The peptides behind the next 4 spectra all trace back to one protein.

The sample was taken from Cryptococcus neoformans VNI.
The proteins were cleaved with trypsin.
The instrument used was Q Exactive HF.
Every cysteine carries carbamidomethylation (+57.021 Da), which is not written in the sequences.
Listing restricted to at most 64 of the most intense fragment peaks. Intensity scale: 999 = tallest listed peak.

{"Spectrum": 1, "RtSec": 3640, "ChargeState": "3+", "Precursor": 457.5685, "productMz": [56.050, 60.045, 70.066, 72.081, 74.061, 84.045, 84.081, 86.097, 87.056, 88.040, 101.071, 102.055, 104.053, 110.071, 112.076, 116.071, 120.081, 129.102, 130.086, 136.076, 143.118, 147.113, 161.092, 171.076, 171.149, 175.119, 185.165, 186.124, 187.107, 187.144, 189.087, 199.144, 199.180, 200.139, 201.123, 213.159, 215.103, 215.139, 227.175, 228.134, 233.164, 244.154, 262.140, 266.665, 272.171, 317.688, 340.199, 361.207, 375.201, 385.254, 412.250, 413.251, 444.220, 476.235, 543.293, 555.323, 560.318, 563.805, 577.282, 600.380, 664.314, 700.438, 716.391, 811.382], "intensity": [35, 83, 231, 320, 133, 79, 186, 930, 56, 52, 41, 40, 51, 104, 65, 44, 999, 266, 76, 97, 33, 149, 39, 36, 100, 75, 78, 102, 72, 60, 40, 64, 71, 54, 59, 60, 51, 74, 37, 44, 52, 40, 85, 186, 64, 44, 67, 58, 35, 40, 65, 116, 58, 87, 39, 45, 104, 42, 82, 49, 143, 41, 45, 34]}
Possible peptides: {"GKNLFFSTDVDK": 0.99}
What each peak is: y1 = 147.113, y1²⁺ = 74.061, y2 = 262.140, y3 = 361.207, y4 = 476.235, y5 = 577.282, y6 = 664.314, y7 = 811.382, b2 = 186.124, b4 = 413.251, b5 = 560.318, y1-H2O = 129.102, y1-NH3 = 130.086, b5-NH3 = 543.293, a3 = 272.171, a4 = 385.254, internal ST-CO = 161.092, internal ST-H2O = 171.076, internal DV-CO = 187.107, internal ST = 189.087, internal NL-CO = 200.139, internal DV = 215.103, internal NL = 228.134, internal NLF = 375.201, imm. S = 60.045, imm. V = 72.081, imm. K-NH3 = 84.081, imm. L/I = 86.097, imm. N = 87.056, imm. D = 88.040, imm. F = 120.081

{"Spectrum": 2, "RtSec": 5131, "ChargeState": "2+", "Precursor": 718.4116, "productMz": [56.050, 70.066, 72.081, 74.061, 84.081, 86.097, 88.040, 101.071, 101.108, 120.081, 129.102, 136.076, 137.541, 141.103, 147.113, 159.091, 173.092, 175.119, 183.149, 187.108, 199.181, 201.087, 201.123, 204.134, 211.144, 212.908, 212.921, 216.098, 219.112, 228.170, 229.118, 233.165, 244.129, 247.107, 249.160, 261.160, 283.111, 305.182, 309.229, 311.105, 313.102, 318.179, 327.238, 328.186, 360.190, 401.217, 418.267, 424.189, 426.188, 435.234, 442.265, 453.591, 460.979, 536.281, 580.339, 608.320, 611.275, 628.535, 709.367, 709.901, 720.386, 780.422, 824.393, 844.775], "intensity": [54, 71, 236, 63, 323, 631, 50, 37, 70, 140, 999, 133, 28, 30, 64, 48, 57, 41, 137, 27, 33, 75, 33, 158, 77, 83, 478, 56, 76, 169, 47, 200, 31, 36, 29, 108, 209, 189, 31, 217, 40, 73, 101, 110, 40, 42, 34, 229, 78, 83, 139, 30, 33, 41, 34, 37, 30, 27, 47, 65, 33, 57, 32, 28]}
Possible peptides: {"KVVDTLFNTITGK": 0.99}
What each peak is: y1 = 147.113, y2 = 204.134, y3 = 305.182, y4 = 418.267, y7 = 780.422, b2 = 228.170, b3 = 327.238, b4 = 442.265, y1-H2O = 129.102, y2-NH3 = 187.108, b2-NH3 = 211.144, b3-H2O = 309.229, a1 = 101.108, precursor-NH3²⁺ = 709.901, imm. V = 72.081, imm. T = 74.061, imm. K-NH3 = 84.081, imm. L/I = 86.097, imm. D = 88.040, imm. F = 120.081

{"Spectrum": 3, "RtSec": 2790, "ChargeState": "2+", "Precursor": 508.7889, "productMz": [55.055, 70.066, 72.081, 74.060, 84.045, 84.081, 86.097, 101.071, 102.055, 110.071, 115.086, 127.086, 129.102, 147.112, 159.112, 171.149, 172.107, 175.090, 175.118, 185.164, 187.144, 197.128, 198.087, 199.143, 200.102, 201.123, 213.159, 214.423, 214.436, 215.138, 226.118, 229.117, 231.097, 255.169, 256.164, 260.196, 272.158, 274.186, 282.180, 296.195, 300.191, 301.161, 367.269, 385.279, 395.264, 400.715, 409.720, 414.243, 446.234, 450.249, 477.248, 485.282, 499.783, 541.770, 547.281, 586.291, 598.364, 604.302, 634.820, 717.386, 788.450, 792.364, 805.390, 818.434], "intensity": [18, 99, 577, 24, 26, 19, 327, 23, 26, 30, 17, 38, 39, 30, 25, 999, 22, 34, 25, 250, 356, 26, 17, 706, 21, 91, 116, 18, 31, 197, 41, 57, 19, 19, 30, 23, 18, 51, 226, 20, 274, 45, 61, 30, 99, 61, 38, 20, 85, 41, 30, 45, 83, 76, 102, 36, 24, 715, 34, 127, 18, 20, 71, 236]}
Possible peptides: {"VVTIGTGDRV": 0.99}
What each peak is: y2 = 274.186, y4 = 446.234, y5 = 547.281, y6 = 604.302, y7 = 717.386, y8 = 818.434, y8²⁺ = 409.720, b2 = 199.143, b3 = 300.191, b9²⁺ = 450.249, y6-H2O = 586.291, y8-H2O²⁺ = 400.715, b3-H2O = 282.180, b4-H2O = 395.264, a2 = 171.149, precursor-H2O²⁺ = 499.783, internal TI-CO = 187.144, internal TI-H2O = 197.128, internal VT = 201.123, internal TI = 215.138, internal TIG = 272.158, imm. V = 72.081, imm. T = 74.060, imm. L/I = 86.097

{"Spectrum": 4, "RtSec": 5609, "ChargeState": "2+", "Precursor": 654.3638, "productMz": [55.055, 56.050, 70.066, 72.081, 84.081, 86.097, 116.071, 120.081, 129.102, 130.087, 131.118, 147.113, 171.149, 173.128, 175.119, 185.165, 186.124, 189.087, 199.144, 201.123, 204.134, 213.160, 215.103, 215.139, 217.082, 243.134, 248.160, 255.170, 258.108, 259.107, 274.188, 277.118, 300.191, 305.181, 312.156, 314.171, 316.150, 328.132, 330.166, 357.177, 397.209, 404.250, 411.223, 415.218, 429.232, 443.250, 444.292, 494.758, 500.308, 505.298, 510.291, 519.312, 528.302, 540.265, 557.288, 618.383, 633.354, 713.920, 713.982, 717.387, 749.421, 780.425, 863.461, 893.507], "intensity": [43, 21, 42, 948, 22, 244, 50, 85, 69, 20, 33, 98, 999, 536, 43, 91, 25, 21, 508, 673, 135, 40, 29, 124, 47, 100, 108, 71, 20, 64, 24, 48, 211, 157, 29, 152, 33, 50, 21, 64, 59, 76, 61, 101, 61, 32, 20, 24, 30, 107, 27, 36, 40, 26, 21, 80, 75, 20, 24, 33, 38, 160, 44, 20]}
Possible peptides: {"VVDTLFNTITGK": 0.99}
What each peak is: y1 = 147.113, y2 = 204.134, y3 = 305.181, y5 = 519.312, y6 = 633.354, y7 = 780.425, y8 = 893.507, b2 = 199.144, b3 = 314.171, b4 = 415.218, b5 = 528.302, y1-H2O = 129.102, y1-NH3 = 130.087, y2-H2O = 186.124, b4-H2O = 397.209, b5-H2O = 510.291, a2 = 171.149, a5 = 500.308, internal DT-CO = 189.087, internal VD = 215.103, internal TL = 215.139, internal DT = 217.082, internal DTL-H2O = 312.156, internal VDT = 316.150, internal DTL = 330.166, internal VDTL = 429.232, imm. V = 72.081, imm. K-NH3 = 84.081, imm. L/I = 86.097, imm. F = 120.081

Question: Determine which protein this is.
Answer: UDP-glucose 6-dehydrogenase (CNAG_04969, J9VR87).

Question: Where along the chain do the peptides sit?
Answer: GKNLFFSTDVDK (68-79), KVVDTLFNTITGK (319-331), VVDTLFNTITGK (320-331), VVTIGTGDRV (459-468).

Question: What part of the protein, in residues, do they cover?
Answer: 35 of 468 residues; coverage 7%.